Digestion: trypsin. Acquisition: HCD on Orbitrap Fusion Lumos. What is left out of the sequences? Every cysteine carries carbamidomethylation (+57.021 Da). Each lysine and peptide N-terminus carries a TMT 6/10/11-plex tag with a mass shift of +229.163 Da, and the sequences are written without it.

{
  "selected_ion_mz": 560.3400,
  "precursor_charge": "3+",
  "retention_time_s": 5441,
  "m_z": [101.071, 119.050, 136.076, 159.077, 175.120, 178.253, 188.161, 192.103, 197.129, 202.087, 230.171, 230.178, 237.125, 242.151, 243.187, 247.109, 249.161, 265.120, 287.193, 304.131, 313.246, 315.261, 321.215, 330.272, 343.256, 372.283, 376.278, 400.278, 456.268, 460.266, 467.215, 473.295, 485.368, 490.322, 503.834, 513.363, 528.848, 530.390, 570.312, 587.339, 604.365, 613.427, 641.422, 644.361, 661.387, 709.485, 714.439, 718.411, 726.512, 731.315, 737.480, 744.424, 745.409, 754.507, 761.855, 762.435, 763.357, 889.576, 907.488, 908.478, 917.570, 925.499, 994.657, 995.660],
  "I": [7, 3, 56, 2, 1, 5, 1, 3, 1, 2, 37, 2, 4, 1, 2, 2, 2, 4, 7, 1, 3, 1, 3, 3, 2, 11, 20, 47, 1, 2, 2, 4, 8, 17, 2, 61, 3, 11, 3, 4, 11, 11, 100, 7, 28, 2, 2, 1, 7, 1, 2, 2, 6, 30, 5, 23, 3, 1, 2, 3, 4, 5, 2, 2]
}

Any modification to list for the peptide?
Modifications to report: none.

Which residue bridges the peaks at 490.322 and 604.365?
Delta = 114.043; match: asparagine (N) (residue mass 114.043).

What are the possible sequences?
- GLIQIYTGNNK, probability 99%

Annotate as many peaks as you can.
m/z 101.07: imm(Q)
m/z 136.08: imm(Y)
m/z 159.08: int(TG)
m/z 230.17: intact tag
m/z 237.13: int(YT-CO)
m/z 242.15: int(IQ)
m/z 247.11: int(YT-H2O)
m/z 265.12: int(YT)
m/z 287.19: b1+
m/z 372.28: a2+
m/z 376.28: y1+
m/z 400.28: b2+
m/z 473.30: y2-NH3+
m/z 485.37: a3+
m/z 490.32: y2+
m/z 513.36: b3+
m/z 587.34: y3-NH3+
m/z 604.37: y3+
m/z 613.43: a4+
m/z 641.42: b4+
m/z 644.36: y4-NH3+
m/z 661.39: y4+
m/z 726.51: a5+
m/z 737.48: b5-NH3+
m/z 744.42: y5-H2O+
m/z 745.41: y5-NH3+
m/z 754.51: b5+
m/z 762.44: y5+
m/z 889.58: a6+
m/z 907.49: y6-H2O+
m/z 908.48: y6-NH3+
m/z 917.57: b6+
m/z 925.50: y6+

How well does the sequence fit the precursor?
m/z calculated: 560.3346. Resulting error: +9.6 ppm.

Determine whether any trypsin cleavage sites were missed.
None.